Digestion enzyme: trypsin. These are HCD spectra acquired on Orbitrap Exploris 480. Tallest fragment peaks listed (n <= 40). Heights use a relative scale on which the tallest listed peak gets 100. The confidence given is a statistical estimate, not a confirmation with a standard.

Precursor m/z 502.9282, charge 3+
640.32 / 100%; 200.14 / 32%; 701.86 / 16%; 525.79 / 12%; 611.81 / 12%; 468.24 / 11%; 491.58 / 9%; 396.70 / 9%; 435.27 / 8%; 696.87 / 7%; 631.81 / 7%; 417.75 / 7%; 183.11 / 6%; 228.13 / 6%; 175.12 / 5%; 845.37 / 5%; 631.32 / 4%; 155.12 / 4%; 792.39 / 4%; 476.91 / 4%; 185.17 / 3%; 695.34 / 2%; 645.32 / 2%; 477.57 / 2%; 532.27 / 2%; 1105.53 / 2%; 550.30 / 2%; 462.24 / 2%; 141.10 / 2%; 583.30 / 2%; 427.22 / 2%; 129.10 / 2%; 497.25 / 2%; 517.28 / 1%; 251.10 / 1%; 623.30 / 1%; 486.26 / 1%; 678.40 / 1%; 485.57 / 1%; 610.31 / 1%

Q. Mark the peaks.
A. y1 at 175.12, y3 at 435.27, y4 at 550.30, y5 at 678.40, y6(2+) at 417.75, y8(2+) at 525.79, y9(2+) at 583.30, y10(2+) at 611.81, y11(2+) at 640.32, y11(3+) at 427.22, y12(2+) at 696.87, b2 at 228.13, y8-NH3(2+) at 517.28, y11-H2O(2+) at 631.32, y11-NH3(2+) at 631.81, a2 at 200.14, precursor-NH3(3+) at 497.25

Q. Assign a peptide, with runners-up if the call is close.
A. NLGGDTDRKDFIR
Estimated confidence: firm, 99%
Other contenders: none in contention